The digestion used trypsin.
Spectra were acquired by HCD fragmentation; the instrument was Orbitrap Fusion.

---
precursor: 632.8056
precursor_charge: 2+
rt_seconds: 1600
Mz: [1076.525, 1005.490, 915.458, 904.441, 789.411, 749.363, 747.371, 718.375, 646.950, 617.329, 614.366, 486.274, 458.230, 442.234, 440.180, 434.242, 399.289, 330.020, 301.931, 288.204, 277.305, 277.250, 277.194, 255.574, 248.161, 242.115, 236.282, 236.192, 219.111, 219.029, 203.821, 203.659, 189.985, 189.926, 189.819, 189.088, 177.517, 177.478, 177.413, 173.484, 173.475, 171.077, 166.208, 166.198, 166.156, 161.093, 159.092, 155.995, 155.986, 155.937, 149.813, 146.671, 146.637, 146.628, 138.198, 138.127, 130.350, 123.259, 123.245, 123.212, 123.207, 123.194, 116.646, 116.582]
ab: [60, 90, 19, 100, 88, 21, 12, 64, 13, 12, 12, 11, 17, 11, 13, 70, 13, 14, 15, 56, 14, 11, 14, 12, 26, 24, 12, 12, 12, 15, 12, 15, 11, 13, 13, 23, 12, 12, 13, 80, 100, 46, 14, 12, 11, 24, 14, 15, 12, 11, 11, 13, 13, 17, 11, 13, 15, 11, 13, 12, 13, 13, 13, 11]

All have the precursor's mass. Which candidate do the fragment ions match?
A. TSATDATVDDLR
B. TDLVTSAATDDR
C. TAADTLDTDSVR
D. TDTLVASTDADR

A (TSATDATVDDLR). Matched b and y ion counts: 8 for A, 0 for B, 0 for C and 2 for D.

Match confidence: near certain, 99%
Peak identities: 161.093 (a2), 171.077 (b2-H2O), 189.088 (b2), 242.115 (b3-H2O), 288.204 (y2), 617.329 (y5), 718.375 (y6), 789.411 (y7), 904.441 (y8), 1005.490 (y9), 1076.525 (y10)